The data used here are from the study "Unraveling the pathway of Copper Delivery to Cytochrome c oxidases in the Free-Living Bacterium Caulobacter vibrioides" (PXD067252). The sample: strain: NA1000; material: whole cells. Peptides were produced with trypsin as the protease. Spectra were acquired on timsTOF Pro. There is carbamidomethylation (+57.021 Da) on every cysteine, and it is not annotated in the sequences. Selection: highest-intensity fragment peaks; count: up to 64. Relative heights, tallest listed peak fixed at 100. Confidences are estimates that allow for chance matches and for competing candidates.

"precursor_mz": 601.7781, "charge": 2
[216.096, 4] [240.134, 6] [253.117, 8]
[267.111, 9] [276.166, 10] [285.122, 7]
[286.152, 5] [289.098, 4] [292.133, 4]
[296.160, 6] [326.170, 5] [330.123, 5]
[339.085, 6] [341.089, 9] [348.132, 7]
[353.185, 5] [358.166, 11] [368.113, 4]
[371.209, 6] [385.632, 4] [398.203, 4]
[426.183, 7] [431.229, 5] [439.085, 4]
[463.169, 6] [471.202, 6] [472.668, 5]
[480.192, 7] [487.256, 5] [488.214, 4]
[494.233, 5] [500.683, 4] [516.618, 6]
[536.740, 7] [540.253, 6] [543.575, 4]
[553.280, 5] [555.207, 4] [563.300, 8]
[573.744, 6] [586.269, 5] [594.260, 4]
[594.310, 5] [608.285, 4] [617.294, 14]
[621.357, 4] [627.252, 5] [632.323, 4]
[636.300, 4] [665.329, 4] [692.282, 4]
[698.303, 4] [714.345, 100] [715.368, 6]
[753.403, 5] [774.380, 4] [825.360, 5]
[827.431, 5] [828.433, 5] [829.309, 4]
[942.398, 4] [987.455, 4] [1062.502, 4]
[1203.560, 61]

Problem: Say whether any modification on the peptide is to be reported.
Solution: No, none.

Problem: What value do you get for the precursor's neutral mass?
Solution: Multiplying (m/z − 1.00728) by 2 gives a neutral mass of 1201.542 Da.

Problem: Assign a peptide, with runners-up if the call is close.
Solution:
1) GASCLPPEDTR [very strong, 99%]

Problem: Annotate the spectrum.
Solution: [(216.096, "b3"), (276.166, "y2"), (471.202, "b5-H2O"), (494.233, "y8²⁺"), (586.269, "b6"), (617.294, "y5"), (714.345, "y6"), (827.431, "y7"), (828.433, "y7 isotope"), (987.455, "y8")]

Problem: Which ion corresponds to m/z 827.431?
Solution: m/z 827.431 is due to y7, that is, the last 7 residues (LPPEDTR), charge 1+.